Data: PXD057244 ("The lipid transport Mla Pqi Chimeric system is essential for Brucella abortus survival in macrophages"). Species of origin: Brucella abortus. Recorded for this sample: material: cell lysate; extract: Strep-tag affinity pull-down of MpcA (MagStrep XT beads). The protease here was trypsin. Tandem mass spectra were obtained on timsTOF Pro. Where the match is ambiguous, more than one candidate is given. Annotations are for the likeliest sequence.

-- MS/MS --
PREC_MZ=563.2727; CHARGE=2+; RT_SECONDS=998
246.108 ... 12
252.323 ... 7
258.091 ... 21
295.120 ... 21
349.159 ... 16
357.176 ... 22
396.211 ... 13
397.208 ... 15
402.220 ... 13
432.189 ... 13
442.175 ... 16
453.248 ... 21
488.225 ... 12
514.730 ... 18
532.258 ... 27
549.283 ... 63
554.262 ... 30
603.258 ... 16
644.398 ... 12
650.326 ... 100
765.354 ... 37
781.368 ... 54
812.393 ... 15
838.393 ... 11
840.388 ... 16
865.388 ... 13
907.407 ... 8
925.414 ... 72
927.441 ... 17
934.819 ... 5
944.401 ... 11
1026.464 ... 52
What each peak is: 549.283 [y5], 650.326 [y6], 781.368 [y7], 838.393 [y8], 925.414 [y9], 1026.464 [y10], 532.258 [y5-NH3], 907.407 [y9-H2O], 554.262 [precursor-H2O 2+], 246.108 [int(TSG)]
Top hit: VTSGMTGPYGR
Reliability: 0.99
PTMs: none
Calculated monoisotopic mass: 1124.5284 Da
Error: +2.1 ppm
Share of listed intensity explained: 55%
Backbone bonds with an ion: 6 of 10
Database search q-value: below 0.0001
Neutral mass: 1124.531 Da
Residues the ladder does not order: G7-R11